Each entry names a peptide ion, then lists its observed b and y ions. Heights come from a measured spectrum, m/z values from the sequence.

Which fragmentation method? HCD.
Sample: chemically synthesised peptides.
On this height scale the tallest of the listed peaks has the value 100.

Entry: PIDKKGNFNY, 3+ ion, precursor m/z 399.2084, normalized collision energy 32
182.081	100.0% [y1]
211.144	35.7% [b2]
326.171	37.2% [b3]
371.680	5.2% [y6 2+]
377.216	17.4% [b7 2+]
450.751	17.7% [b8 2+]
454.266	6.5% [b4]
507.772	9.7% [b9 2+]
582.361	5.6% [b5]
742.352	8.3% [y6]
753.425	8.4% [b7]

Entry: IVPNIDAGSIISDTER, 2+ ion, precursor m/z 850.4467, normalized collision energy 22
175.119	0.1% [y1]
213.160	1.9% [b2]
405.209	0.4% [y3]
424.255	0.1% [b4]
520.236	0.4% [y4]
537.340	1.5% [b5]
607.268	1.7% [y5]
652.366	0.3% [b6]
720.352	1.9% [y6]
723.404	0.8% [b7]
744.370	100.0% [y14 2+]
780.425	0.3% [b8]
793.905	1.3% [y15 2+]
833.436	0.9% [y7]
867.457	0.4% [b9]
920.468	0.7% [y8]
977.490	2.0% [y9]
980.541	0.5% [b10]
1048.527	1.3% [y10]
1093.625	0.4% [b11]
1163.554	3.0% [y11]
1276.638	0.5% [y12]
1390.681	0.2% [y13]
1487.734	2.2% [y14]

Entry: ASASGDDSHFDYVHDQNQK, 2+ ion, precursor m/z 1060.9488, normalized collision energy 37
147.113	21.3% [y1]
159.076	41.6% [b2]
230.114	11.2% [b3]
275.171	15.9% [y2]
389.214	49.2% [y3]
517.273	44.6% [y4]
604.221	11.1% [b7]
632.300	67.9% [y5]
691.253	11.6% [b8]
769.359	100.0% [y6]
828.312	51.6% [b9]
868.427	19.2% [y7]
902.880	8.8% [y15 2+]
975.380	15.8% [b10]
1031.490	25.8% [y8]
1090.407	69.1% [b11]
1146.517	20.5% [y9]
1253.471	40.4% [b12]
1293.586	29.0% [y10]
1352.539	18.7% [b13]

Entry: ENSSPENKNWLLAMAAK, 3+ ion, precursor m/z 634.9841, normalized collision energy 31
147.113	11.1% [y1]
218.150	15.6% [y2]
244.093	18.3% [b2]
289.187	19.7% [y3]
331.125	2.7% [b3]
420.228	18.7% [y4]
491.265	45.2% [y5]
604.349	100.0% [y6]
630.350	10.1% [y11 2+]
717.433	38.7% [y7]
743.398	81.4% [y13 2+]
786.914	14.1% [y14 2+]
830.430	16.4% [y15 2+]
887.451	3.3% [y16 2+]
903.512	16.9% [y8]
1000.433	3.0% [b9]
1017.555	18.9% [y9]
1145.650	3.1% [y10]

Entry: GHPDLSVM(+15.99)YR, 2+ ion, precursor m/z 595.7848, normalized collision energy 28
175.119	1.0% [y1]
195.088	100.0% [b2]
292.140	0.8% [b3]
338.182	0.6% [y2]
407.167	1.6% [b4]
485.218	0.8% [y3]
498.745	15.7% [y8 2+]
520.251	1.4% [b5]
567.274	2.0% [y9 2+]
584.286	1.5% [y4]
671.318	5.0% [y5]
706.352	0.1% [b7]
784.402	8.5% [y6]
853.387	0.3% [b8]
899.429	4.9% [y7]
996.482	81.2% [y8]

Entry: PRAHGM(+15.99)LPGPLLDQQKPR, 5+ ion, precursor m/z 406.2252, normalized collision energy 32
175.119	15.0% [y1]
231.632	4.2% [b4 2+]
254.161	2.4% [b2]
260.143	18.7% [b5 2+]
272.172	42.3% [y2]
328.696	5.2% [y5 2+]
333.661	92.6% [b6 2+]
365.549	11.3% [y9 3+]
386.209	30.7% [y6 2+]
390.203	88.1% [b7 2+]
400.267	16.3% [y3]
438.729	7.4% [b8 2+]
442.751	53.9% [y7 2+]
462.257	5.3% [b4]
467.240	100.0% [b9 2+]
499.293	25.8% [y8 2+]
515.766	2.5% [b10 2+]
519.279	6.0% [b5]
528.325	18.8% [y4]
547.819	13.2% [y9 2+]
572.308	2.3% [b11 2+]
576.330	3.2% [y10 2+]
656.384	23.1% [y5]
666.314	14.0% [b6]
771.411	34.7% [y6]
779.398	12.4% [b7]
884.495	11.7% [y7]
997.579	3.0% [y8]

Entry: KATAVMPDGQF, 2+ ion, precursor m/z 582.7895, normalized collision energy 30
166.086	67.0% [y1]
200.139	6.3% [b2]
294.145	5.0% [y2]
301.187	6.6% [b3]
372.224	9.5% [b4]
471.293	57.1% [b5]
563.246	49.2% [y5]
602.333	100.0% [b6]
694.286	26.9% [y6]
814.413	22.4% [b8]
871.434	19.0% [b9]
999.493	32.7% [b10]

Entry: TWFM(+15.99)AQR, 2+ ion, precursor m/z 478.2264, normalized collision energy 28
175.119	4.2% [y1]
288.134	38.1% [b2]
303.178	2.7% [y2]
334.663	8.3% [y5 2+]
374.215	9.6% [y3]
427.703	7.1% [y6 2+]
435.203	2.5% [b3]
521.250	17.0% [y4]
582.238	1.0% [b4]
653.275	0.6% [b5]
668.318	100.0% [y5]
854.398	3.8% [y6]

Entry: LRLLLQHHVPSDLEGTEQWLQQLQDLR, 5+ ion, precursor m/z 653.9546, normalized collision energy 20
175.119	14.5% [y1]
266.148	5.3% [y4 2+]
288.203	26.4% [y2]
322.690	12.2% [y5 2+]
386.719	10.3% [y6 2+]
403.230	36.4% [y3]
450.749	18.3% [y7 2+]
470.605	29.8% [b12 3+]
506.314	4.8% [b8 2+]
507.291	12.3% [y8 2+]
508.300	20.1% [b13 3+]
531.289	100.0% [y4]
551.314	77.3% [b14 3+]
555.848	22.3% [b9 2+]
570.321	29.4% [b15 3+]
600.330	22.0% [y9 2+]
604.004	12.3% [b16 3+]
644.373	70.9% [y5]
647.018	15.1% [b17 3+]
664.359	17.5% [y10 2+]
689.704	38.8% [b18 3+]
705.404	97.7% [b12 2+]
728.881	7.4% [y11 2+]
751.731	28.5% [b19 3+]
761.946	66.1% [b13 2+]
772.431	66.2% [y6]
779.405	6.0% [y12 2+]
789.425	11.3% [b20 3+]
807.915	25.9% [y13 2+]
826.468	56.4% [b14 2+]
832.112	10.5% [b21 3+]
854.978	17.3% [b15 2+]
872.437	12.3% [y14 2+]
874.798	8.7% [b22 3+]
900.490	46.8% [y7]
905.502	5.7% [b16 2+]
970.023	7.8% [b17 2+]
1013.574	11.5% [y8]
1034.053	19.2% [b18 2+]
1110.689	4.5% [b9]
1127.092	4.1% [b19 2+]
1183.634	2.4% [b20 2+]
1199.653	4.2% [y9]

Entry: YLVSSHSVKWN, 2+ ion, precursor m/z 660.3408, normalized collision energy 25
133.061	8.0% [y1]
277.155	100.0% [b2]
319.140	38.0% [y2]
344.177	9.4% [b6 2+]
376.223	14.7% [b3]
385.701	3.8% [y6 2+]
429.217	3.5% [y7 2+]
447.235	27.5% [y3]
463.255	6.2% [b4]
472.733	20.0% [y8 2+]
501.274	6.2% [b9 2+]
522.267	68.8% [y9 2+]
546.303	7.5% [y4]
550.287	4.4% [b5]
578.809	20.4% [y10 2+]
594.314	74.1% [b10 2+]
633.336	22.6% [y5]
687.346	10.8% [b6]
770.394	23.1% [y6]
774.378	10.6% [b7]
857.426	17.8% [y7]
873.446	24.8% [b8]
944.458	49.5% [y8]
1001.541	45.2% [b9]
1043.527	40.2% [y9]
1156.611	3.7% [y10]
1187.621	4.2% [b10]